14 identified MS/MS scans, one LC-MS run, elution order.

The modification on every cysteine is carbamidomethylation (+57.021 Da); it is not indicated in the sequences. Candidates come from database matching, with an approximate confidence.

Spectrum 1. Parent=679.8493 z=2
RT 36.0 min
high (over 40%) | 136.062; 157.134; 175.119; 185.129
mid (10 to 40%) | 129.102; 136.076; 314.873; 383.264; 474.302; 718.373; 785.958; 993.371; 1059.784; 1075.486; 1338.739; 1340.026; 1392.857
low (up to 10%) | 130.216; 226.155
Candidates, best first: {"AIVNQDDETVVR": "90%"}
Elemental formula: C56H95N17O22
Calculated monoisotopic mass: 1357.6838 Da
Bond coverage: 4 of 11
Measured neutral mass: 1357.684 Da
Fragment ions: a2 157.134 | y1 175.119 | b2 185.129 | y4 474.302 | y6 718.373

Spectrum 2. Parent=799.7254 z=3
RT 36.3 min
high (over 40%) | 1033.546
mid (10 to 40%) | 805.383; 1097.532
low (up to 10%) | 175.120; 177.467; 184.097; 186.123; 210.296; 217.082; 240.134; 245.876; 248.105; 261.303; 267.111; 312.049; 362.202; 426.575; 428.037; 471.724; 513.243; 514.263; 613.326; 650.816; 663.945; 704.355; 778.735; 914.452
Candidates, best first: {"ERLDYQHTEKPEELVM(ox)HAR": "90%"}
Elemental formula: C102H161N31O34S
Calculated monoisotopic mass: 2396.1543 Da
Bond coverage: 6 of 18
Measured neutral mass: 2396.154 Da
Fragment ions: y1 175.120 | b7^2 471.724 | b8-H2O^2 513.243 | b4 514.263 | y10^2 613.326 | b10^2 650.816 | b6 805.383 | y9-CH4SO 1033.546 | y9 1097.532

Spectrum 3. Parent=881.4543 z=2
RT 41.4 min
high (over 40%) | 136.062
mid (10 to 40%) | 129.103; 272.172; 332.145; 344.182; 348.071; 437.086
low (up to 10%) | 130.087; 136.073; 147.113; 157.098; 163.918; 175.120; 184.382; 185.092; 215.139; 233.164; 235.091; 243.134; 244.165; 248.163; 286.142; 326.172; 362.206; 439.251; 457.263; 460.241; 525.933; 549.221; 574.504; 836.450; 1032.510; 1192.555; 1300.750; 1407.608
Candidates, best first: {"IETLIHELHSEKPSE": "99%"}
Elemental formula: C77H124N20O27
Calculated monoisotopic mass: 1760.8945 Da
Bond coverage: 8 of 14
Measured neutral mass: 1760.894 Da
Fragment ions: a2 215.139 | y2 235.091 | b2 243.134 | b3-H2O 326.172 | y3 332.145 | b3 344.182 | b4-H2O 439.251 | b4 457.263 | y4 460.241 | b7 836.450 | y10 1192.555

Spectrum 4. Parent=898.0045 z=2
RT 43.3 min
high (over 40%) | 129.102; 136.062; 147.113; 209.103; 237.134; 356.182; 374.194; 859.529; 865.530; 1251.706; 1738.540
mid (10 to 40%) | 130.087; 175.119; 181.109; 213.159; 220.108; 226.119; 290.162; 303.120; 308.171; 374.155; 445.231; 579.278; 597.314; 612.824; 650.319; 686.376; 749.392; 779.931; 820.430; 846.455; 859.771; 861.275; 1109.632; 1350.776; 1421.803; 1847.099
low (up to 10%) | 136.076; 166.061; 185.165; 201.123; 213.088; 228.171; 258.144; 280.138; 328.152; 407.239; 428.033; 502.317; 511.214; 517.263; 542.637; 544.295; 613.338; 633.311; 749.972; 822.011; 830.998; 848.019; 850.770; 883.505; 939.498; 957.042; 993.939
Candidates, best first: {"VHHAVAAAVEHAALTAVK": "90%"}
Elemental formula: C80H131N25O22
Calculated monoisotopic mass: 1793.9901 Da
Bond coverage: 7 of 17
Measured neutral mass: 1793.994 Da
Fragment ions: y1-H2O 129.102 | y1-NH3 130.087 | y1 147.113 | y2-H2O 228.171 | b2 237.134 | internal HAA 280.138 | internal HAV 308.171 | b3-H2O 356.182 | b3 374.194 | b4 445.231 | b5 544.295 | b12^2 597.314 | b7 686.376 | y11 1109.632 | y13 1251.706 | y14 1350.776 | y15 1421.803

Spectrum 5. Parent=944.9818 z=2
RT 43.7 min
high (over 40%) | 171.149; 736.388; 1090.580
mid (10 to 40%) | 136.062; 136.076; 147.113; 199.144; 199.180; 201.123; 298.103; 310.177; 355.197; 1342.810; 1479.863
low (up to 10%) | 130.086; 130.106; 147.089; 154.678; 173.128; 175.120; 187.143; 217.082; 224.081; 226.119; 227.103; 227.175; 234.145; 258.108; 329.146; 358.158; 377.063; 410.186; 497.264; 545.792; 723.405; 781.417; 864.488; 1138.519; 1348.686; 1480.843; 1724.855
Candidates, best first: {"LLEDAAADPEKPISEYK": "90%"}
Elemental formula: C84H133N19O30
Calculated monoisotopic mass: 1887.9466 Da
Bond coverage: 7 of 16
Measured neutral mass: 1887.949 Da
Fragment ions: y1-NH3 130.086 | imm Y 136.076 | y1 147.113 | internal IS-CO 173.128 | a2 199.180 | internal IS 201.123 | internal SE 217.082 | internal PE 227.103 | b2 227.175 | internal DAA 258.108 | y2 310.177 | internal DAAA 329.146 | internal PEK 355.197 | internal LED 358.158 | y8^2 497.264 | y9^2 545.792 | y6 736.388 | y7 864.488 | y9 1090.580

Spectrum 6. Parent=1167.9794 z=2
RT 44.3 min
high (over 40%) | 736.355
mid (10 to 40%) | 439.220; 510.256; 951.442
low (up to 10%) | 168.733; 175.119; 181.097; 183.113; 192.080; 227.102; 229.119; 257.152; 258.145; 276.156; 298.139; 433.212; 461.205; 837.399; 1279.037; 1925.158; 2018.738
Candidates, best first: {"LDYCSNCNDELNTPEAYEK": "90%"}
Elemental formula: C96H143N25O39S2
Calculated monoisotopic mass: 2333.9416 Da
Bond coverage: 7 of 18
Measured neutral mass: 2333.944 Da
Fragment ions: internal PE 227.102 | b2 229.119 | y2-H2O 258.145 | y2 276.156 | internal PEA 298.139 | y3 439.220 | internal PEAY 461.205 | y4 510.256 | y6 736.355 | y7 837.399 | y8 951.442

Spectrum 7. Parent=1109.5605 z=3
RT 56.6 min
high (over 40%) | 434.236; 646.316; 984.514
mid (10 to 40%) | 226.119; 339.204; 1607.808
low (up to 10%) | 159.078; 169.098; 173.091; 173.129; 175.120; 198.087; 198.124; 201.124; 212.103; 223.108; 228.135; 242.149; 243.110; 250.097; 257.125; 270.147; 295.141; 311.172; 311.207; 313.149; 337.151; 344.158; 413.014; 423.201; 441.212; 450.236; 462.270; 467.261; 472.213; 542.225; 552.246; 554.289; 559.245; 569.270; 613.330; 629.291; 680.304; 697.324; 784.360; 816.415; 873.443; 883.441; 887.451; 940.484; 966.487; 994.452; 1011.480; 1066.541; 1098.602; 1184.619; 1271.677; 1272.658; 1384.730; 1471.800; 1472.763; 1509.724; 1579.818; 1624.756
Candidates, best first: {"SYQPQSQQQSVQPQLQSISSLPAGIPDGTTR": "90%"}
Elemental formula: C141H228N42O51
Calculated monoisotopic mass: 3325.6539 Da
Bond coverage: 10 of 30
Measured neutral mass: 3325.660 Da
Fragment ions: internal GT 159.078 | internal PA 169.098 | internal SI-CO 173.129 | y1 175.120 | internal QP-CO 198.124 | internal SI 201.124 | a2 223.108 | internal QP 226.119 | internal VQ 228.135 | internal QL 242.149 | internal QQ 257.125 | internal PQS-H2O 295.141 | internal PQS 313.149 | internal PQL 339.204 | internal QSQ 344.158 | y4 434.236 | internal QPQS 441.212 | internal QPQL 467.261 | internal QSQQ 472.213 | internal PQSQQ 569.270 | y6-NH3 629.291 | y6 646.316 | internal PQSQQQ 697.324 | y8 816.415 | y9 887.451 | y10-H2O 966.487 | y10 984.514 | y12 1184.619 | y13 1271.677 | y14 1384.730 | y15 1471.800

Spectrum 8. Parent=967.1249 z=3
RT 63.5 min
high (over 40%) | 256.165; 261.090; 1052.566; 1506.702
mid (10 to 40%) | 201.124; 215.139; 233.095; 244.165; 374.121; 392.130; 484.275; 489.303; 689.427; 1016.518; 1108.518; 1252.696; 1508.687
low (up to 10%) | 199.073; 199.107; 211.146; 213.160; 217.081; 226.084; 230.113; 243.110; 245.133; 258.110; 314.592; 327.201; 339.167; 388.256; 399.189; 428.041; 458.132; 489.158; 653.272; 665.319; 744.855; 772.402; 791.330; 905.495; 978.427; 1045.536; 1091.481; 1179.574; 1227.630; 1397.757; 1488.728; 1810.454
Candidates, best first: {"EMMFTSNQAHDQNITVFSESLTGAIK": "90%"}
Elemental formula: C124H195N33O43S2
Calculated monoisotopic mass: 2898.3528 Da
Bond coverage: 8 of 25
Measured neutral mass: 2898.353 Da
Fragment ions: internal TGA 230.113 | a2 233.095 | b2 261.090 | b3-H2O 374.121 | y4 388.256 | b3 392.130 | y5 489.303 | y7 689.427 | y9 905.495 | y10 1052.566 | y12 1252.696

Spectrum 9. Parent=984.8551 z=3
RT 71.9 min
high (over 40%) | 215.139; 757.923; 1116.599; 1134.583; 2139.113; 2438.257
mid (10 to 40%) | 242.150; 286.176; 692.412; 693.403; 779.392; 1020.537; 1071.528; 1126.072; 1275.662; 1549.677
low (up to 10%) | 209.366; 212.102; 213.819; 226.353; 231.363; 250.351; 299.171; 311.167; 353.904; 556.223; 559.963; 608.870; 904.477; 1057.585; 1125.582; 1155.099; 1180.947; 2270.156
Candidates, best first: {"TLATQGIQTYVFDELRPTPELSFAVR": "90%"}
Elemental formula: C134H210N34O41
Calculated monoisotopic mass: 2951.5393 Da
Bond coverage: 8 of 25
Measured neutral mass: 2951.543 Da
Fragment ions: b2 215.139 | internal IQ 242.150 | b3 286.176 | internal QGI 299.171 | y6 692.412 | y12^2 693.403 | y13^2 757.923 | y10 1116.599 | y19-H2O^2 1125.582 | y19-NH3^2 1126.072 | y19^2 1134.583 | y21 2438.257

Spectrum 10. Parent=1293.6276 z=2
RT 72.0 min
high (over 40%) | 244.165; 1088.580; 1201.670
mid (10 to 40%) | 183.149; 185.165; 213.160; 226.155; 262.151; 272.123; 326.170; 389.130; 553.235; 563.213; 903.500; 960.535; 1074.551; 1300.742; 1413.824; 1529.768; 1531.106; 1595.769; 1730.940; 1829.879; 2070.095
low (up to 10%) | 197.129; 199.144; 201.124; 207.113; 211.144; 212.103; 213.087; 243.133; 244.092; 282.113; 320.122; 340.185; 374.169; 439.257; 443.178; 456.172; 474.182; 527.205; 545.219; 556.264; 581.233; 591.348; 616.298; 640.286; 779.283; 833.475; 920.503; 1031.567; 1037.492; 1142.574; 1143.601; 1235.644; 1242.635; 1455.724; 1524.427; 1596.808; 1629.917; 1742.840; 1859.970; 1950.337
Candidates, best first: {"IVASDDGVSFTGSDSDISIESFIPK": "90%"}
Elemental formula: C113H176N26O43
Calculated monoisotopic mass: 2585.2385 Da
Bond coverage: 9 of 24
Measured neutral mass: 2585.241 Da
Fragment ions: a2 185.165 | b2 213.160 | y2-H2O 226.155 | y2 244.165 | internal DGV 272.123 | internal ASDD 389.130 | y5 591.348 | b7-H2O 640.286 | y7 833.475 | y8 920.503 | y11 1235.644 | y15 1595.769 | y16 1742.840 | y17 1829.879

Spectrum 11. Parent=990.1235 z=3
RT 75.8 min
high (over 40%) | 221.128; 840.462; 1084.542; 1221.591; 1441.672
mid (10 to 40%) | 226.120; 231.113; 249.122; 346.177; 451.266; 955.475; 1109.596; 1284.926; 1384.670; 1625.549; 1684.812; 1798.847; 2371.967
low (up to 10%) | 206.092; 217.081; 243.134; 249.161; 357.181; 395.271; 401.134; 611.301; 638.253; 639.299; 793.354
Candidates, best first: {"FTDSDLSYLQDELGYHEDFIEYLR": "90%"}
Elemental formula: C135H190N30O46
Calculated monoisotopic mass: 2967.3450 Da
Bond coverage: 9 of 23
Measured neutral mass: 2967.349 Da
Fragment ions: internal TD 217.081 | a2 221.128 | b2-H2O 231.113 | internal EL 243.134 | b2 249.122 | y3 451.266 | y9^2 611.301 | y6 840.462 | y7 955.475 | y8 1084.542 | y9 1221.591 | y10 1384.670 | y11 1441.672 | y14 1798.847

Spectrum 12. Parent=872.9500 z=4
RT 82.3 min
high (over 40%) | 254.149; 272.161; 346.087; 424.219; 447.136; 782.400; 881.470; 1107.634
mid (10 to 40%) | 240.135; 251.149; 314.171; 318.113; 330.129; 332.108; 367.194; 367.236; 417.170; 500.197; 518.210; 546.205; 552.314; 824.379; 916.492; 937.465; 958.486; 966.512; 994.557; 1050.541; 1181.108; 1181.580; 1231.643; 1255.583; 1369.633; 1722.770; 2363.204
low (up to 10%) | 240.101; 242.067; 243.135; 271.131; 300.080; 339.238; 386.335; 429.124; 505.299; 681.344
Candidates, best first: {"GITLTDDDVVVGMEILEEESHVLIVTEKGYGK": "90%"}
Elemental formula: C153H250N36O54S
Calculated monoisotopic mass: 3487.7644 Da
Bond coverage: 10 of 31
Measured neutral mass: 3487.771 Da
Fragment ions: internal EI 243.135 | b3-H2O 254.149 | b3 272.161 | internal DVV 314.171 | internal GME 318.113 | internal DDV 330.129 | internal TDD 332.108 | internal DDD 346.087 | y3 367.194 | b4-H2O 367.236 | y4 424.219 | internal TDDD 447.136 | y5 552.314 | y6 681.344 | y7 782.400 | y8 881.470 | y9 994.557 | y10 1107.634 | y21^2 1181.108

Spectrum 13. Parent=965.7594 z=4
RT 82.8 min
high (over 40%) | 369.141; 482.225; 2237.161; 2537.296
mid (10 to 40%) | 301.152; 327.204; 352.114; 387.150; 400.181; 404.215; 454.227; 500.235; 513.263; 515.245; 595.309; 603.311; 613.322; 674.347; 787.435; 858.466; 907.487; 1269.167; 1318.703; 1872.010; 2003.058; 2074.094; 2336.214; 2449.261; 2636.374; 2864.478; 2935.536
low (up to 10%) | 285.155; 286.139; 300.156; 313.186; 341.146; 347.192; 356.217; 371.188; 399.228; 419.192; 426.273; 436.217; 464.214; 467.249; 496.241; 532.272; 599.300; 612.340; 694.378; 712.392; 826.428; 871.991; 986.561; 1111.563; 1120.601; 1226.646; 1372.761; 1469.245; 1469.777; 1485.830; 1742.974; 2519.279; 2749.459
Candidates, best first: {"EQEILVNVADIVSNVYAMESAVLRTEKAIAAQGAEK": "99%"}
Elemental formula: C167H279N45O57S
Calculated monoisotopic mass: 3859.0037 Da
Bond coverage: 26 of 35
Measured neutral mass: 3859.008 Da
Fragment ions: internal NVA 285.155 | internal VAD 286.139 | internal ADI 300.156 | internal VSN 301.152 | internal VNV 313.186 | internal LVN 327.204 | y3 347.192 | internal EIL 356.217 | b3-H2O 369.141 | b3 387.150 | internal NVAD 400.181 | y4 404.215 | internal LVNV 426.273 | internal SNVY 464.214 | b4-H2O 482.225 | b4 500.235 | y5-NH3 515.245 | y5 532.272 | b5-H2O 595.309 | y6 603.311 | b5 613.322 | y7 674.347 | b6-H2O 694.378 | b6 712.392 | y8 787.435 | b7 826.428 | y9 858.466 | y17^2 871.991 | b8-H2O 907.487 | y10 986.561 | b10 1111.563 | y24^2 1269.167 | y25^2 1318.703 | y13 1372.761 | y14 1485.830 | y17 1742.974 | y18 1872.010 | y19 2003.058 | y20 2074.094 | y21 2237.161 | y22 2336.214 | y24-H2O 2519.279 | y24 2537.296 | y25 2636.374 | y26 2749.459 | y27 2864.478 | y28 2935.536

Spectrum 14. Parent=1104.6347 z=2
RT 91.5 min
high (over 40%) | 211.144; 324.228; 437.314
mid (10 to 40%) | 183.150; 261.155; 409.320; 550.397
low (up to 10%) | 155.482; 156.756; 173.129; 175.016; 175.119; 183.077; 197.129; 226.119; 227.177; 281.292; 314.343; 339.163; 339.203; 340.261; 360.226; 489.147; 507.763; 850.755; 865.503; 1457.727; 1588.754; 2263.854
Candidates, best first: {"PLLLIAEDVEGEALATLVVNK as its M+1 isotope": "90%"}
Elemental formula: C100H171N23O32
Calculated monoisotopic mass: 2206.2461 Da
Bond coverage: 7 of 20
Measured neutral mass: 2207.255 Da (M+1 peak)
Fragment ions: a2 183.150 | b2 211.144 | internal LL 227.177 | y2 261.155 | b3 324.228 | internal LLL 340.261 | y3 360.226 | a4 409.320 | b4 437.314 | b5 550.397 | b8 865.503

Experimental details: Sample conditions: organism: Bacillus sp. Protein cleavage by trypsin.